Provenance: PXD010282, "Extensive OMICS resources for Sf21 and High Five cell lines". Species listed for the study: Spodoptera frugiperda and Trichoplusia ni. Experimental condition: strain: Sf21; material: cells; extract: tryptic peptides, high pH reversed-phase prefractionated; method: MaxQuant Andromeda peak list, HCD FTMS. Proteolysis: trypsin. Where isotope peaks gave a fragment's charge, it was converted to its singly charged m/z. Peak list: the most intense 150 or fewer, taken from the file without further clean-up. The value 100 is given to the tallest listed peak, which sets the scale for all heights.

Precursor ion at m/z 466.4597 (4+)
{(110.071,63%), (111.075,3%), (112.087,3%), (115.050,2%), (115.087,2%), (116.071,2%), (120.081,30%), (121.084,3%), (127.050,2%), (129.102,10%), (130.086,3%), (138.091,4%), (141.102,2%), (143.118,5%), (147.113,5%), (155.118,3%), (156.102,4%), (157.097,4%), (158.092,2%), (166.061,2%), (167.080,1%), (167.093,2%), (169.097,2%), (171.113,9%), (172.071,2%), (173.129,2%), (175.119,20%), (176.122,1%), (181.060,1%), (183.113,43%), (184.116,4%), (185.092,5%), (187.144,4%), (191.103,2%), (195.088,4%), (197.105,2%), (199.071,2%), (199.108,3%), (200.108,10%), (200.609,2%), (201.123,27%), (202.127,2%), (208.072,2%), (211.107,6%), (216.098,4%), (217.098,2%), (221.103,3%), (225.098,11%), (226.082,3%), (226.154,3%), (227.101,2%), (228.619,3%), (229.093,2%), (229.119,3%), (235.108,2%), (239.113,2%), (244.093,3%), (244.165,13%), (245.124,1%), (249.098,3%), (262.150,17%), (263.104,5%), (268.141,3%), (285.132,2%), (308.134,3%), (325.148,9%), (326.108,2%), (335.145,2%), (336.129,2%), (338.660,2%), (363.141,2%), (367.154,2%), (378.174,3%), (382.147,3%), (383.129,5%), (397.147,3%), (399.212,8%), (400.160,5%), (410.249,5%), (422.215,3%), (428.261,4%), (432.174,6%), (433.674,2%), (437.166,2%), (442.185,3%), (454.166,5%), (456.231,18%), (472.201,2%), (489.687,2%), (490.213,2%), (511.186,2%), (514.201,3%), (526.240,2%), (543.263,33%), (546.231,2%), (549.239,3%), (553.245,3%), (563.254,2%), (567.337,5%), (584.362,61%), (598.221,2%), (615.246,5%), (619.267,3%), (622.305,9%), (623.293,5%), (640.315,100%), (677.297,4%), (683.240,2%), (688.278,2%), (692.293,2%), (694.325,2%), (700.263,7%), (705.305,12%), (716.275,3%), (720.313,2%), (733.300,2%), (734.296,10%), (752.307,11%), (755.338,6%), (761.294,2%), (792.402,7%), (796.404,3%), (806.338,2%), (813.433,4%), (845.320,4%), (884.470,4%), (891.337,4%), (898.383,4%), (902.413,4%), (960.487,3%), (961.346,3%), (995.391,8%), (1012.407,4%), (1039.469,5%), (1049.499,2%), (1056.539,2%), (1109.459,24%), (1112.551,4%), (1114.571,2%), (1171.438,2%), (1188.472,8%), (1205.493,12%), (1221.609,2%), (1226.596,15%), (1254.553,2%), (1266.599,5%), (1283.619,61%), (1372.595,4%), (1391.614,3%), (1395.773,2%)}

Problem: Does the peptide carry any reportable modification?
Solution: Nope.

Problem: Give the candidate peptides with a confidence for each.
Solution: {"EVNEHTNHFDPSGHSR": "99%"}

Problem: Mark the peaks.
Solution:
- 110.071: immonium H
- 111.075: immonium H 13C
- 112.087: immonium R-NH3
- 120.081: immonium F
- 121.084: immonium F 13C
- 157.097: internal PS-CO
- 158.092: y1-NH3
- 167.080: internal PS-H2O
- 167.093: internal GH-CO
- 175.119: y1
- 176.122: y1 13C
- 185.092: internal PS
- 191.103: y3-H2O^2+
- 195.088: internal GH
- 197.105: internal HS-CO
- 200.108: y3^2+
- 200.609: y3^2+ 13C
- 201.123: a2
- 202.127: a2 13C
- 211.107: b2-H2O
- 216.098: internal TN
- 221.103: internal HT-H2O
- 225.098: internal HS
- 226.082: internal NE-H2O
- 228.619: y4^2+
- 235.108: internal FD-CO
- 239.113: internal HT
- 244.093: internal NE
- 245.124: y2-NH3
- 262.150: y2
- 263.104: internal FD
- 285.132: internal HF
- 325.148: b3-H2O
- 378.174: y7^2+
- 399.212: y3
- 400.160: internal HFD
- 456.231: y4
- 472.201: b4
- 490.213: internal HTNH
- 514.201: internal NHFD
- 526.240: y5-NH3
- 543.263: y5
- 546.231: b9-NH3^2+
- 619.267: y11-NH3^2+
- 622.305: y6-H2O
- 623.293: y6-NH3
- 640.315: y6
- 692.293: b6-H2O
- 755.338: y7
- 806.338: b7-H2O
- 902.413: y8
- 1039.469: y9
- 1205.493: b10-H2O
- 1254.553: y11
- 1391.614: y12

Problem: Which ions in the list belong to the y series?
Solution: y1, y2, y3, y4, y5, y6, y7, y8, y9, y11 and y12.